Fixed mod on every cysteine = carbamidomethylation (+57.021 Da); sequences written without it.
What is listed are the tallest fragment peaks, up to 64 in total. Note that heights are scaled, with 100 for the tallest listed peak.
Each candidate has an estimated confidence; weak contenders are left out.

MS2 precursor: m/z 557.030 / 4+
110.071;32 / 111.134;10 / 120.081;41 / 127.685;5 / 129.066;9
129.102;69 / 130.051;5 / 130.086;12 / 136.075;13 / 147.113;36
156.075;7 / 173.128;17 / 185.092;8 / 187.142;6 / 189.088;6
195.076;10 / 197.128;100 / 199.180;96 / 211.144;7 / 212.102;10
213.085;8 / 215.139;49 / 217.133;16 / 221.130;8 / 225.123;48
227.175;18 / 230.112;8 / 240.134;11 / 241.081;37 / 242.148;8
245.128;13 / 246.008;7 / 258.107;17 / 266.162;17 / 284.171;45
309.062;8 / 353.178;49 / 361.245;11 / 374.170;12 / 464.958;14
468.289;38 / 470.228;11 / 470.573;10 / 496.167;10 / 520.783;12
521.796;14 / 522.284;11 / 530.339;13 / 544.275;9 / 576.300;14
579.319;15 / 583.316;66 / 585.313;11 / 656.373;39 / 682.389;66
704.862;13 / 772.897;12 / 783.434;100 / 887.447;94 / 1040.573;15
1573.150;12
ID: DGARRELQ(deam)EESGLTVDALHK [moderate]; else DGARRELQEESGLTVDALHK isolated at M+1 [very low]
Organism: Homo sapiens; Observed mass: 2224.091 Da
Peak identities for the leading candidate:
imm. H 110.071
y1-H2O 129.102
y1-NH3 130.086
y1 147.113
y2-H2O 266.162
y2 284.171
y4 468.289
y10^2 520.783
y11-H2O^2 576.300
y5 583.316
y11^2 585.313
y6 682.389
y7 783.434
y10 1040.573

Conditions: Sample from Homo sapiens. The fragmentation method was HCD.